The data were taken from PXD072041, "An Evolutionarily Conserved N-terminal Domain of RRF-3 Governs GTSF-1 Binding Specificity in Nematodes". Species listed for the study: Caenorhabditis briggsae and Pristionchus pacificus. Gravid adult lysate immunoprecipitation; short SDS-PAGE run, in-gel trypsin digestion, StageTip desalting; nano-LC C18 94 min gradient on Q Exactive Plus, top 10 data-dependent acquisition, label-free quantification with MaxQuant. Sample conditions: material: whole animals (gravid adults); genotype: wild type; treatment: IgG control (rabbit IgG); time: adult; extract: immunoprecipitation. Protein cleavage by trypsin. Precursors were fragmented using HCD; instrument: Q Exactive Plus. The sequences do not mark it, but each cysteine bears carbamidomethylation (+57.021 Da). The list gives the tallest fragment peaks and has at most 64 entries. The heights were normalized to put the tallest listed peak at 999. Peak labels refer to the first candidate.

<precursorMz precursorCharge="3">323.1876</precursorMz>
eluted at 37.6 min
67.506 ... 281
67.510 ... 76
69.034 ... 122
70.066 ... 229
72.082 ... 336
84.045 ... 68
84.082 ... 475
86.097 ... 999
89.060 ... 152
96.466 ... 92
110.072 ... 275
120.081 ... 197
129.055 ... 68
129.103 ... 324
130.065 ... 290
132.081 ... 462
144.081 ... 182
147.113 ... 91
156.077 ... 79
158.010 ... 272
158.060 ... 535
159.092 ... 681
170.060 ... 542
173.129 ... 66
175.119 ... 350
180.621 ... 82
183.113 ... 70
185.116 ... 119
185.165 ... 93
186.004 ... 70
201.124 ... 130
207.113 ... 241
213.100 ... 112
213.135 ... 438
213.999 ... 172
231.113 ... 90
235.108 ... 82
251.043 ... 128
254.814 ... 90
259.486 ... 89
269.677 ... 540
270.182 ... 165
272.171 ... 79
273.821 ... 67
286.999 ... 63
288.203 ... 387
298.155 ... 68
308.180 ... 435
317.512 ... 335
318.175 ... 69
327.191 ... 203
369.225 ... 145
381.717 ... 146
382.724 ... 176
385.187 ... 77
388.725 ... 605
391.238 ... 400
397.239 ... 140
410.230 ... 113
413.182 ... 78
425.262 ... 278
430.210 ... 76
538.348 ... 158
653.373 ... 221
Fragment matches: y1 +R at 175.119; y2 +I at 288.203; y3 +H at 425.262; y3^2+ at 213.135; y4 +L at 538.348; y4^2+ at 269.677; y5 +D at 653.373; y5^2+ at 327.191; y6^2+ +K at 391.238; b3 +WKD at 430.210; y6-NH3^2+ at 382.724; b2-NH3 at 298.155; b3-NH3 at 413.182; p-NH3^3+ at 317.512; imm. K-NH3 at 84.082; imm. L/I at 86.097; imm. H at 110.072; imm. W at 159.092
Best candidate: WKDLHIR
P(correct): 99%
Modifications: none | Backbone bonds with an ion: 6 of 6 | From protein: PCI domain-containing protein (WBGene00304257, A0A8R1Z714) | Location: 429-435 | Organism: Pristionchus pacificus | Residues the ladder does not order: none